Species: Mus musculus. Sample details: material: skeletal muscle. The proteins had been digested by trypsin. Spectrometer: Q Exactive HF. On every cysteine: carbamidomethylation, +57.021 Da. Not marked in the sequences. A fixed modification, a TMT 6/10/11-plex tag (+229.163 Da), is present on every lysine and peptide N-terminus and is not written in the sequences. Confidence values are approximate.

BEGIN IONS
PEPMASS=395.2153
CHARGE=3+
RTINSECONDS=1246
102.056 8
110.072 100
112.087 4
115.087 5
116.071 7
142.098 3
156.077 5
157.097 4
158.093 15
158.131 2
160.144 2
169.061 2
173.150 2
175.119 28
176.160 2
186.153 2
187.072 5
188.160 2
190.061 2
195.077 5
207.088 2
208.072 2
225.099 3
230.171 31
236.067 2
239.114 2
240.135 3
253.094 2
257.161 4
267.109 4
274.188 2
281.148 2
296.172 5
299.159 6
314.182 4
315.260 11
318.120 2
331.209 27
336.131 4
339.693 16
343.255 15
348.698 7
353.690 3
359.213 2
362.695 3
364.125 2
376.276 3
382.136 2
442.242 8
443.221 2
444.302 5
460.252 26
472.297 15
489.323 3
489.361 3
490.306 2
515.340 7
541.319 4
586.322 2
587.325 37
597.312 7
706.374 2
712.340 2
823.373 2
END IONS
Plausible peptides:
  ETHPDSLR: 0.75
Measured neutral mass: 1182.624 Da
Interpreted peaks: 102.056 -> immonium E | 110.072 -> immonium H | 112.087 -> immonium R-NH3 | 158.093 -> y1-NH3+ | 175.119 -> y1+ | 230.171 -> cleaved tag | 239.114 -> internal-TH | 299.159 -> b3++ | 353.690 -> y6-H2O++ | 359.213 -> b1+ | 362.695 -> y6++ | 442.242 -> b2-H2O+ | 460.252 -> b2+ | 587.325 -> y5+ | 597.312 -> b3+ | 706.374 -> y6-H2O+